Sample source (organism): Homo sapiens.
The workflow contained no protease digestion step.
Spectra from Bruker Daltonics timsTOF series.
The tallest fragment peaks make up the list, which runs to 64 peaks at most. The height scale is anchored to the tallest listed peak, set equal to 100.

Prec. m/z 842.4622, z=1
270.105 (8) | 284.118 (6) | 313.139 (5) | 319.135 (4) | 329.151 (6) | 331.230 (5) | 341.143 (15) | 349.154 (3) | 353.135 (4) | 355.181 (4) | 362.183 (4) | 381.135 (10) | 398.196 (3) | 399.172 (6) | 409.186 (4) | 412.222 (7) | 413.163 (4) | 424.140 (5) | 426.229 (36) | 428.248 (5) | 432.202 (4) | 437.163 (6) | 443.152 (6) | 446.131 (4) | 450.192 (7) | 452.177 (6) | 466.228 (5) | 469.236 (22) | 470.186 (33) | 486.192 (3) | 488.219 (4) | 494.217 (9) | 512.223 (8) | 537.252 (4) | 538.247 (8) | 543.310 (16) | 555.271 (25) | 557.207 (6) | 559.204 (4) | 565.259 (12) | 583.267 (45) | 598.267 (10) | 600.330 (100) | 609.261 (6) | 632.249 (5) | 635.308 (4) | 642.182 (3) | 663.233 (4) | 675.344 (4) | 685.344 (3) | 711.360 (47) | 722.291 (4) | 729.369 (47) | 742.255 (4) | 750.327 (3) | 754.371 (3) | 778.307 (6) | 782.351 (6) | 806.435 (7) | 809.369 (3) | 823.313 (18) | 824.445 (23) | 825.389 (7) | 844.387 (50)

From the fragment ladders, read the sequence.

For the precursor at m/z 842.4622 in charge state 1+, the neutral mass is 841.455 Da.

y series (read from the C-terminus; start 19.018, water plus a proton):
y? 331.230: +312.212 = perhaps R + R
y? 543.310: +212.080 = a gap, perhaps D + P
y? 600.330: +57.020 = G
y? 729.369: +129.039 = E
Last y ion to whole peptide (MH+): 113.09 = L/I

Take a proton (1.007) as the start and read the b series from the N-terminus:
b? 512.223: +511.216 = an unassigned stretch
b? 583.267: +71.044 = A
b? 711.360: +128.093 = K
MH+ minus water minus the last b ion: 113.09 = L/I

Reading, N- to C-terminus: LEG[gap 212.080]AKL (unresolved stretches are given as masses). L stands for leucine or isoleucine, which have the same mass.

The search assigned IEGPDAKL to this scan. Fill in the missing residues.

PD accounts for the 212.080 gap (calc. 212.080).
Peptide mass: 841.455 Da (calculated).

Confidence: very high, 98%
Peaks accounted for:
- internal GPD, 270.105
- internal EGP, 284.118
- y3, 331.230
- internal GPDA, 341.143
- y4-H2O, 428.248
- b5-H2O, 494.217
- b5, 512.223
- y5, 543.310
- a6, 555.271
- b6-H2O, 565.259
- b6, 583.267
- y6, 600.330
- b7, 711.360
- y7, 729.369
- p-H2O, 824.445